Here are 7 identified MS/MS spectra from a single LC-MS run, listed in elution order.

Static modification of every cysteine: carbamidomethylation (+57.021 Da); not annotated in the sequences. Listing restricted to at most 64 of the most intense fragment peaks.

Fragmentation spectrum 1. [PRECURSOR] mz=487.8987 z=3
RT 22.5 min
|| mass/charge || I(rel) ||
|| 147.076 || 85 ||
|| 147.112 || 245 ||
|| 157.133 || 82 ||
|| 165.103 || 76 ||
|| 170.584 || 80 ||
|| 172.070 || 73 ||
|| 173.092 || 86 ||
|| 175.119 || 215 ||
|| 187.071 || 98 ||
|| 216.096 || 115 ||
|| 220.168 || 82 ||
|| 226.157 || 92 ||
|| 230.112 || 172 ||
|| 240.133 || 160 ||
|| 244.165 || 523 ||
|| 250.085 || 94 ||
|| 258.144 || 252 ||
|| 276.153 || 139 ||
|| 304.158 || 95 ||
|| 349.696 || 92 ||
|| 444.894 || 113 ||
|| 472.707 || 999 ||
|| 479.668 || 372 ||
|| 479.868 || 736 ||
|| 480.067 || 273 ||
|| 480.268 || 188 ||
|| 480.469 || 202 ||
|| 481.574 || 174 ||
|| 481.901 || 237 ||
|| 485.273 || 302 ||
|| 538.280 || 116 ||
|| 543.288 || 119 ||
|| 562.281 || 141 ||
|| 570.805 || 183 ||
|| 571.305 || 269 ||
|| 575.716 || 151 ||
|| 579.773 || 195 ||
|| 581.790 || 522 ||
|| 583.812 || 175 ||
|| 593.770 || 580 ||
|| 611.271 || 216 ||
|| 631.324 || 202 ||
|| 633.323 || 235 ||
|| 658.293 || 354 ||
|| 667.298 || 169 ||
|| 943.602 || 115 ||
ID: ERREEEDIEEK [0.90]
Calculated monoisotopic mass: 1460.6743 Da; Protein match: Protein diaphanous homolog 3 (DIAPH3, Q9NSV4); Order not fixed by the main ion series: E1-D7, I8-E9
Fragment ions:
m/z 147.112: y1
m/z 276.153: y2
m/z 472.707: b7(2+)
m/z 593.770: b9(2+)
m/z 658.293: b10(2+)
m/z 258.144: y2-H2O
m/z 579.773: y9-H2O(2+)
m/z 481.901: prec-H2O(3+)

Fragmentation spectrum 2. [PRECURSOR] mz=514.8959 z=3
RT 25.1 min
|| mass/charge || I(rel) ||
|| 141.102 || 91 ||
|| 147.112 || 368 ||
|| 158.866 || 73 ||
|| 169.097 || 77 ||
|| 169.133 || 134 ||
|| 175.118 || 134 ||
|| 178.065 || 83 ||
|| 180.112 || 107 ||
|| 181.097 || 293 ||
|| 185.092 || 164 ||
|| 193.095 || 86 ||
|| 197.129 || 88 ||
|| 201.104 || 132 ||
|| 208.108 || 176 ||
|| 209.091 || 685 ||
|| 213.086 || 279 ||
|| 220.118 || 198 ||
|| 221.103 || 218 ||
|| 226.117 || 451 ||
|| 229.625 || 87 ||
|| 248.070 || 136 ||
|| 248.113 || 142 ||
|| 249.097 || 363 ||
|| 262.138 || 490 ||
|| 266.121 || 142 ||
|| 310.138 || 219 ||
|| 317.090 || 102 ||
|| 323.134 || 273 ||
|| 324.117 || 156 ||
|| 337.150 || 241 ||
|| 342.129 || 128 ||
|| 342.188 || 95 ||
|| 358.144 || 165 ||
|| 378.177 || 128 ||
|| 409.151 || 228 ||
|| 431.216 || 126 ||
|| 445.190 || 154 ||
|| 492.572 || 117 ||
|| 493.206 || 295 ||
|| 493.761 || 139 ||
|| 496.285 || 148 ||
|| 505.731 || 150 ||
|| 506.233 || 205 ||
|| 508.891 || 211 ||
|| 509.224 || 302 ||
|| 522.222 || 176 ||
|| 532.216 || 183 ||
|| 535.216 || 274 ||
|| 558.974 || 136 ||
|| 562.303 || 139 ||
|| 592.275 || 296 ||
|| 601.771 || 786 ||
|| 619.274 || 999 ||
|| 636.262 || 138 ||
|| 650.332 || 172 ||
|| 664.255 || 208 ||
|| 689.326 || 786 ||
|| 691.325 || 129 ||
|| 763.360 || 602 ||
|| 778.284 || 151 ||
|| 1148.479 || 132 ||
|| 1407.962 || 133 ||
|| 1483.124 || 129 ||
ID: QPDPDENKPMEDK [0.99]
Calculated monoisotopic mass: 1541.6668 Da; Protein match: Calpastatin (CAST, P20810); Order not fixed by the main ion series: Q1-P2, P4-E6, N7-K8, M10-E11
Fragment ions:
m/z 147.112: y1
m/z 262.138: y2
m/z 522.222: y4
m/z 619.274: y5
m/z 310.138: y5(2+)
m/z 431.216: y7(2+)
m/z 601.771: y10(2+)
m/z 226.117: b2
m/z 208.108: b2-H2O
m/z 209.091: b2-NH3
m/z 323.134: b3-H2O
m/z 324.117: b3-NH3
m/z 535.216: b5-H2O
m/z 664.255: b6-H2O
m/z 508.891: prec-H2O(3+)
m/z 509.224: prec-NH3(3+)
m/z 185.092: int. PD-CO
m/z 213.086: int. PD
m/z 342.129: int. PDE
m/z 358.144: int. PME

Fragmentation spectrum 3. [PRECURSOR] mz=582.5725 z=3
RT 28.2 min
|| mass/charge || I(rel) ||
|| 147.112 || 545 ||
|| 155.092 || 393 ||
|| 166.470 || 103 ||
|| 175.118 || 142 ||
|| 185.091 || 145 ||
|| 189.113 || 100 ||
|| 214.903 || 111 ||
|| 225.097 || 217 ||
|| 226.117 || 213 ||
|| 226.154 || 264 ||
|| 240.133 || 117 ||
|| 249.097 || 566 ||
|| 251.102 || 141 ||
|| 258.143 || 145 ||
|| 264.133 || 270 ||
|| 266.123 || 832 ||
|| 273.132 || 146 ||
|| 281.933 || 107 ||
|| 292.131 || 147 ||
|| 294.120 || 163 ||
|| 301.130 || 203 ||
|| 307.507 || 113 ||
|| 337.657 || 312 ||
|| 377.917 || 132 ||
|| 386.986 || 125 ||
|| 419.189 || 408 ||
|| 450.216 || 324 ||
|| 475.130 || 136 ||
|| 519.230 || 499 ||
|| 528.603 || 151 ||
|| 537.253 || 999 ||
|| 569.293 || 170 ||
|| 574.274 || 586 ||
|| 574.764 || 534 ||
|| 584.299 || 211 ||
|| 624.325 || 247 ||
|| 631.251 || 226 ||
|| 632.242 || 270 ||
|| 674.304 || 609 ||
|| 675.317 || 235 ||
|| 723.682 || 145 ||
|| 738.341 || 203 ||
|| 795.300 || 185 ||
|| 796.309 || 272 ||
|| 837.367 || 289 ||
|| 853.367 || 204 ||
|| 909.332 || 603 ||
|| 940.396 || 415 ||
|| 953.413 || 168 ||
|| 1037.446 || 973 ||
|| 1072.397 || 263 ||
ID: HQYSDYDYHSSSEK [0.99]
Calculated monoisotopic mass: 1744.6965 Da; Protein match: Tight junction protein 2 (TJP2, Q9UDY2); Order not fixed by the main ion series: H1-Q2, Y3-D5, Y6-D7, S11-E13
Fragment ions:
m/z 147.112: y1
m/z 450.216: y4
m/z 537.253: y5
m/z 674.304: y6
m/z 337.657: y6(2+)
m/z 837.367: y7
m/z 419.189: y7(2+)
m/z 266.123: b2
m/z 631.251: b5
m/z 909.332: b7
m/z 1072.397: b8
m/z 258.143: y2-H2O
m/z 796.309: y13-NH3(2+)
m/z 249.097: b2-NH3
m/z 225.097: int. HS
m/z 251.102: int. YS
m/z 273.132: int. YH-CO
m/z 301.130: int. YH

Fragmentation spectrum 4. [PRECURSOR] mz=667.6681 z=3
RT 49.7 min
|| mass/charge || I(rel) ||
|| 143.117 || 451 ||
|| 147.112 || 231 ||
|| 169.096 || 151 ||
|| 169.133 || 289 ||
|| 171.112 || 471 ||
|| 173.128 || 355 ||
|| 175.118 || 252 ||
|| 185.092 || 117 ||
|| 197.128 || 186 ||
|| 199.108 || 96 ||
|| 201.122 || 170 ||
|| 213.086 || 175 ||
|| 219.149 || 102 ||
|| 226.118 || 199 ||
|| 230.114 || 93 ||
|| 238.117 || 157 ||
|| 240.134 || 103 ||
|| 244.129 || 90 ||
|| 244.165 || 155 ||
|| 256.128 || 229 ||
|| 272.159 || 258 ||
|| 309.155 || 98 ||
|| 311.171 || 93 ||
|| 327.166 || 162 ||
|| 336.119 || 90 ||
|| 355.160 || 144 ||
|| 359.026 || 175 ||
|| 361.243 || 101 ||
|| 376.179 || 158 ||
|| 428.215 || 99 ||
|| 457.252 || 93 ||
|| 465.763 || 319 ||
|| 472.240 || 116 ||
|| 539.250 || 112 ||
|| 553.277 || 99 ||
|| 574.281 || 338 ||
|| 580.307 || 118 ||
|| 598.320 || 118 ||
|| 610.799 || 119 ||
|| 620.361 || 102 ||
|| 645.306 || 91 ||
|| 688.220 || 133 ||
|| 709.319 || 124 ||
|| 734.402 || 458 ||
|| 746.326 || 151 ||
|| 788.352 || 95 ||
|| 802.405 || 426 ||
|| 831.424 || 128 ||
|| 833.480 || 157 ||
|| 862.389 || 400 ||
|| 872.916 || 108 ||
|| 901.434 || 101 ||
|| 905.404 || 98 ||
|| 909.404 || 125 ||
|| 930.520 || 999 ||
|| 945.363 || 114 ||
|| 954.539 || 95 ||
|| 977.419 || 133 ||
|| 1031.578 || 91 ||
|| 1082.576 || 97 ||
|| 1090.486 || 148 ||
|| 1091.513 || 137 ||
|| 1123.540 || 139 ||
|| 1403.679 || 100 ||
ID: AVTPASAPDCTPVNSATTLK [0.99]
Calculated monoisotopic mass: 1999.9885 Da; Protein match: Actin filament-associated protein 1-like 2 (AFAP1L2, Q8N4X5); Order not fixed by the main ion series: A1-V2, P4-A7, P8-C10, S15-T17, T18-L19
Fragment ions:
m/z 147.112: y1
m/z 361.243: y3
m/z 620.361: y6
m/z 734.402: y7
m/z 833.480: y8
m/z 930.520: y9
m/z 465.763: y9(2+)
m/z 1031.578: y10
m/z 1403.679: y13
m/z 171.112: b2
m/z 272.159: b3
m/z 598.320: b7
m/z 457.252: y9-NH3(2+)
m/z 645.306: y12-NH3(2+)
m/z 580.307: b7-H2O
m/z 143.117: a2
m/z 244.165: a3
m/z 230.114: int. ASA
m/z 238.117: int. PAS-H2O
m/z 256.128: int. PAS
m/z 311.171: int. PVN
m/z 327.166: int. PASA

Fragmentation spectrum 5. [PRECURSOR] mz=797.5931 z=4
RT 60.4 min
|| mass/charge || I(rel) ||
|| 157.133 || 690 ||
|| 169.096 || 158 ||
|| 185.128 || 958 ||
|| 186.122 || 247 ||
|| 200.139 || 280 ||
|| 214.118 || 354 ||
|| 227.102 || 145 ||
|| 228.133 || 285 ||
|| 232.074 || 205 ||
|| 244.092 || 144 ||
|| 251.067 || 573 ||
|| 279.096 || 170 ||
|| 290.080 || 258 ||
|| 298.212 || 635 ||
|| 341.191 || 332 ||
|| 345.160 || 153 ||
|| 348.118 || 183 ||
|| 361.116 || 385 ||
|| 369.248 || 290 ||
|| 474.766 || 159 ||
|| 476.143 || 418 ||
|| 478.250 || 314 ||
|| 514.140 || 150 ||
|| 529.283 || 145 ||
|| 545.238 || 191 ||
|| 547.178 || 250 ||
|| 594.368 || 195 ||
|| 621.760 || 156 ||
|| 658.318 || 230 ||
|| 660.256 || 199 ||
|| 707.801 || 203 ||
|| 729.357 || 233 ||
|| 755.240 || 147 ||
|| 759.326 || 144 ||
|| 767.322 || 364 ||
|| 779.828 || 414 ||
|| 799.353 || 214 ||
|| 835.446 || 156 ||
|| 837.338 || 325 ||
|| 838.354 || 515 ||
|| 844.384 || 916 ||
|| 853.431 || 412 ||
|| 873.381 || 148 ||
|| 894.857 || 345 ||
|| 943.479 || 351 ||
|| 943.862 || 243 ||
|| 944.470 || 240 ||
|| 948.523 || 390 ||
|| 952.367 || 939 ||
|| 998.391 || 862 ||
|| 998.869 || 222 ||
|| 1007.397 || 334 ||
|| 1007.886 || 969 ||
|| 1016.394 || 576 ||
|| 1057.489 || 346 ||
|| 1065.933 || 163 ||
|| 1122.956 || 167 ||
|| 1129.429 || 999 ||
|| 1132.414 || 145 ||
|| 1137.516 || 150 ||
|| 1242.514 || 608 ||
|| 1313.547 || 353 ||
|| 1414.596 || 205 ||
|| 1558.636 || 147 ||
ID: ALLACEADVNVQDDDGSTALMCACEHGHK [0.99]
Calculated monoisotopic mass: 3186.3475 Da; Protein match: KN motif and ankyrin repeat domain-containing protein 2 (KANK2, Q63ZY3); Order not fixed by the main ion series: A1-L2, G16-S17, C24-E25, G27-K29
Fragment ions:
m/z 341.191: y3
m/z 478.250: y4
m/z 767.322: y6
m/z 838.354: y7
m/z 998.391: y8
m/z 1129.429: y9
m/z 1242.514: y10
m/z 621.760: y10(2+)
m/z 1313.547: y11
m/z 1414.596: y12
m/z 707.801: y12(2+)
m/z 1558.636: y14
m/z 779.828: y14(2+)
m/z 837.338: y15(2+)
m/z 894.857: y16(2+)
m/z 952.367: y17(2+)
m/z 1016.394: y18(2+)
m/z 1065.933: y19(2+)
m/z 1122.956: y20(2+)
m/z 185.128: b2
m/z 298.212: b3
m/z 369.248: b4
m/z 529.283: b5
m/z 658.318: b6
m/z 729.357: b7
m/z 844.384: b8
m/z 1057.489: b10
m/z 943.862: y17-NH3(2+)
m/z 1007.397: y18-H2O(2+)
m/z 1007.886: y18-NH3(2+)
m/z 157.133: a2
m/z 186.122: int. VN-CO
m/z 200.139: int. VQ-CO
m/z 214.118: int. VN
m/z 228.133: int. VQ
m/z 232.074: int. AC
m/z 244.092: int. QD
m/z 290.080: int. CE
m/z 345.160: int. LAC
m/z 361.116: int. ACE
m/z 476.143: int. CEAD

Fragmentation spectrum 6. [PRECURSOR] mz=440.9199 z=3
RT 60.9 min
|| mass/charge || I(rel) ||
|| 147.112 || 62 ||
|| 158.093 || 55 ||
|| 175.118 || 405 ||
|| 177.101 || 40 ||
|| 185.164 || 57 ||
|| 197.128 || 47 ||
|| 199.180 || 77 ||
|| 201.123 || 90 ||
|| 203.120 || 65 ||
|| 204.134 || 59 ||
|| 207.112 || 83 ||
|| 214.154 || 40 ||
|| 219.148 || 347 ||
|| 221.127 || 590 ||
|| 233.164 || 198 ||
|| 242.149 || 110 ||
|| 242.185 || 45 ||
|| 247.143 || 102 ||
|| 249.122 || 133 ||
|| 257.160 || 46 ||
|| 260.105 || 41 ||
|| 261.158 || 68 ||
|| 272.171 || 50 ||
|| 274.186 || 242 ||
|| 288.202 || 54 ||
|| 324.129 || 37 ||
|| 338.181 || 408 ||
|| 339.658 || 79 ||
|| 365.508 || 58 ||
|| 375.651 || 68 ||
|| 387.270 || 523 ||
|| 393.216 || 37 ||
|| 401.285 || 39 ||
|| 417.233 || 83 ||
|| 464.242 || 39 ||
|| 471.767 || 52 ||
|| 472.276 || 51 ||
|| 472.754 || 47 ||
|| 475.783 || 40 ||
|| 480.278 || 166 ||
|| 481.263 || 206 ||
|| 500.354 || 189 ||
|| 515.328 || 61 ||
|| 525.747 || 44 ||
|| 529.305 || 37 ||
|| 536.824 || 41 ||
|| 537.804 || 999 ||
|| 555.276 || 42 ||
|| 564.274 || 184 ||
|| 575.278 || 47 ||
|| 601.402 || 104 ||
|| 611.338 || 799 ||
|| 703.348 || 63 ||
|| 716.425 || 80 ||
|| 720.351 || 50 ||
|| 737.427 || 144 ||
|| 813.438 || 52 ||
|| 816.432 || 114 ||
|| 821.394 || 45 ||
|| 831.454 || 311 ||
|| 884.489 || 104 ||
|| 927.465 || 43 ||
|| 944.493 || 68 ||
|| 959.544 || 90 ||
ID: TFIKDDTLLVR [0.90]
Calculated monoisotopic mass: 1319.7449 Da; Protein match: TNF receptor-associated factor 6 (TRAF6, Q9Y4K3); Order not fixed by the main ion series: T1-F2
Fragment ions:
m/z 175.118: y1
m/z 274.186: y2
m/z 387.270: y3
m/z 500.354: y4
m/z 601.402: y5
m/z 716.425: y6
m/z 831.454: y7
m/z 959.544: y8
m/z 480.278: y8(2+)
m/z 536.824: y9(2+)
m/z 249.122: b2
m/z 720.351: b6
m/z 821.394: b7
m/z 158.093: y1-NH3
m/z 257.160: y2-NH3
m/z 813.438: y7-H2O
m/z 471.767: y8-NH3(2+)
m/z 221.127: a2

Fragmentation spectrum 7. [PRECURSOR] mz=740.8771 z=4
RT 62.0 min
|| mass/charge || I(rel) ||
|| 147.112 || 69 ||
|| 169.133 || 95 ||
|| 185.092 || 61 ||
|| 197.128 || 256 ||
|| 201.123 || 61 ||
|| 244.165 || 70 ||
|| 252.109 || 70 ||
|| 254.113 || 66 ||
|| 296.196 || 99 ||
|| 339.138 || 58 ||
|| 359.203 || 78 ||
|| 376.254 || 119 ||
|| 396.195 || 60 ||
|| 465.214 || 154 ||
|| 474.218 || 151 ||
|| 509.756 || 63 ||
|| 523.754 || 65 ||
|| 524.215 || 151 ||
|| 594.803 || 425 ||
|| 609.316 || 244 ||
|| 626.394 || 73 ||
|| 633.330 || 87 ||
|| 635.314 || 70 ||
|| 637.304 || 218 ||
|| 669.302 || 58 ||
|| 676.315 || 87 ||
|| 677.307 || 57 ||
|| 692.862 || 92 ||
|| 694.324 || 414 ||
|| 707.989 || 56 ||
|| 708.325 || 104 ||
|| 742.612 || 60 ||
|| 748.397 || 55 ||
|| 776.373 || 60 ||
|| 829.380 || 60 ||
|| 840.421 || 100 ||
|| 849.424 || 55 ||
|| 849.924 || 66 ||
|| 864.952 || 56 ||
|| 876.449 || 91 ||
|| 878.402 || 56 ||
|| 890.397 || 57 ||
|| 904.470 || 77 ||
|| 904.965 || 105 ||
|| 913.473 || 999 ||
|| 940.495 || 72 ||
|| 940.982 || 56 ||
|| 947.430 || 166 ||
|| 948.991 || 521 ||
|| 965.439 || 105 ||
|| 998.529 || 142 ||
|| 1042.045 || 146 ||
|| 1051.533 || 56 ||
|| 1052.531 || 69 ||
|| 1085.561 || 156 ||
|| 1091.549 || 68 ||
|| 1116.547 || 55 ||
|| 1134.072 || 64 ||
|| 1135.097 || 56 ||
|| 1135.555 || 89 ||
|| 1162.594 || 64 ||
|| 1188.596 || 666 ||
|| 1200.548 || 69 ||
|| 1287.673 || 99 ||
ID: GGHSGQLGPSSVAPSFRPEDELEHLTKK [0.99]
Calculated monoisotopic mass: 2959.4788 Da; Protein match: Lipoma-preferred partner (LPP, Q93052); Order not fixed by the main ion series: G1-H3, G5-Q6, S15-E23, H24-L25, T26-K27
Fragment ions:
m/z 147.112: y1
m/z 376.254: y3
m/z 626.394: y5
m/z 864.952: y14(2+)
m/z 913.473: y15(2+)
m/z 609.316: y15(3+)
m/z 948.991: y16(2+)
m/z 998.529: y17(2+)
m/z 1042.045: y18(2+)
m/z 1085.561: y19(2+)
m/z 1134.072: y20(2+)
m/z 1162.594: y21(2+)
m/z 252.109: b3
m/z 339.138: b4
m/z 524.215: b6
m/z 637.304: b7
m/z 694.324: b8
m/z 396.195: b9(2+)
m/z 878.402: b10
m/z 965.439: b11
m/z 1135.555: b13
m/z 904.470: y15-H2O(2+)
m/z 904.965: y15-NH3(2+)
m/z 940.495: y16-NH3(2+)
m/z 676.315: b8-H2O
m/z 677.307: b8-NH3
m/z 947.430: b11-H2O
m/z 474.218: b11-H2O(2+)
m/z 523.754: b12-H2O(2+)
m/z 185.092: int. PS

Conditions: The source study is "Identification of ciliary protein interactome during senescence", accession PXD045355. The sample originates from Homo sapiens. Digestion enzyme: trypsin. Note that the instrument was Q Exactive.